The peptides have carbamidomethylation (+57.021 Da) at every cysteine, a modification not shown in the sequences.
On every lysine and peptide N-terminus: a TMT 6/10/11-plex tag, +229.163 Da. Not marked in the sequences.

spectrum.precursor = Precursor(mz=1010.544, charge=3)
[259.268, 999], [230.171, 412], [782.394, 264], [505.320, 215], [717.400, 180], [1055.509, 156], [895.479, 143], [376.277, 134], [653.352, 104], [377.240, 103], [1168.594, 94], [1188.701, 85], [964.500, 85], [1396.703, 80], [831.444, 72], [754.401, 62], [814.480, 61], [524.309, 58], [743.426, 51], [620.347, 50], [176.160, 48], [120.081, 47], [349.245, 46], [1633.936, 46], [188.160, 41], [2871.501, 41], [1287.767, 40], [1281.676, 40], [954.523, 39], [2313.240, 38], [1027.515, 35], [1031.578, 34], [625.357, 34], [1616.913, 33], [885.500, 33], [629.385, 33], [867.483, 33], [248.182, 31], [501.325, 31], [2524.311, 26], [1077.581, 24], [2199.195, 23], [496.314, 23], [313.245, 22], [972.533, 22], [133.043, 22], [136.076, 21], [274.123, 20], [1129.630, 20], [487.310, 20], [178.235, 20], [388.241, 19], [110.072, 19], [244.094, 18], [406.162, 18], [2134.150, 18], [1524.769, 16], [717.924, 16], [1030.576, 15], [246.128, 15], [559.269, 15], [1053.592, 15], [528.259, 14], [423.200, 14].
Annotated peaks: {"imm F": 120.081, "imm C(cam)": 133.043, "tag ion": 230.171, "int. DQ": 244.094, "int. IC-CO": 246.128, "int. IC": 274.123, "a1": 349.245, "y1": 376.277, "b1": 377.240, "int. FEE": 406.162, "y2-H2O": 487.310, "a2": 496.314, "y2": 505.320, "b2": 524.309, "y3": 620.347, "a3": 625.357, "b3": 653.352, "y4": 717.400, "y8++": 717.924, "a4": 754.401, "b4": 782.394, "y5": 831.444, "a5": 867.483, "b5": 895.479, "a6": 1027.515, "b6": 1055.509, "b7": 1168.594, "y6": 1188.701, "b8": 1281.676, "y7": 1287.767, "b9": 1396.703, "b10": 1524.769, "y10-NH3": 1616.913, "y10": 1633.936, "b14": 2199.195, "b15": 2313.240}
Candidate peptides:
1. FFEEICLLDQAFVKNPDEK - secure, 99%
Modifications: only the fixed ones; Chemical formula: C131[13C]12H220N27[15N]3O39S; Monoisotopic mass: 3028.6188 Da; Intensity explained: 61%; Bonds covered: 18 of 18; Source protein: Elongation factor Ts (tsf, P80700); Order taken from the database: none

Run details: The sample material stems from Bacillus subtilis PY79. Digested with trypsin. The experiment used Orbitrap Fusion as its mass spectrometer.